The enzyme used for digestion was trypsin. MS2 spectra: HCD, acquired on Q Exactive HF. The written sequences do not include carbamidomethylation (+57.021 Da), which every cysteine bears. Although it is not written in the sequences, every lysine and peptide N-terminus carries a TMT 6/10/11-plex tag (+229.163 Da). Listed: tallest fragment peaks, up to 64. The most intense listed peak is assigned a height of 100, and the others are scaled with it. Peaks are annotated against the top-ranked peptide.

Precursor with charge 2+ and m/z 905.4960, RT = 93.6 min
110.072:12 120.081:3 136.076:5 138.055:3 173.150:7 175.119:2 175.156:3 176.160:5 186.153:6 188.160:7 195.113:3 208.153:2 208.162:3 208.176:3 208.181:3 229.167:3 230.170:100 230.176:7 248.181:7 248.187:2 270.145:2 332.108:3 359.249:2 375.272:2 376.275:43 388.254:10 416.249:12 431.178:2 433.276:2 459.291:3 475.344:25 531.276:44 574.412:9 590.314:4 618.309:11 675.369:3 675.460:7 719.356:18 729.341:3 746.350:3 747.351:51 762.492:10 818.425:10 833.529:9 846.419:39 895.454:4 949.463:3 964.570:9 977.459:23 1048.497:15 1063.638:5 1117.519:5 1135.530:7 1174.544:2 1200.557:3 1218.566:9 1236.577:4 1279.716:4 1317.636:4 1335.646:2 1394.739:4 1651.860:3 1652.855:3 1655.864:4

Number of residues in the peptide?
12 residues in total.

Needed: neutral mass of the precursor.
1808.977 Da, i.e. (m/z − 1.00728) × 2.

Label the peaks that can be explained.
y1 +K at 376.28; y2 +V at 475.34; y3 +V at 574.41; y4 +T at 675.46; y5 +S at 762.49; y6 +A at 833.53; y7 +M at 964.57; y8 +V at 1063.64; y10 +SE at 1279.72; y11 +D at 1394.74; b1 +W at 416.25; b2 +D at 531.28; b3 +S at 618.31; b4 +E at 747.35; b5 +V at 846.42; b6 +M at 977.46; b7 +A at 1048.50; b8 +S at 1135.53; b9 +T at 1236.58; b10 +V at 1335.65; y1-NH3 at 359.25; b4-H2O at 729.34; b8-H2O at 1117.52; b9-H2O at 1218.57; b10-H2O at 1317.64; a1 at 388.25; a3 at 590.31; a4 at 719.36; a5 at 818.43; a6 at 949.46; int. DSE at 332.11; int. DSEV at 431.18; whole tag at 230.17

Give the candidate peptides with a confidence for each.
WDSEVMASTVVK
Probability: 0.99
Competing matches: n/a

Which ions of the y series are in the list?
y1, y2, y3, y4, y5, y6, y7, y8, y10 and y11.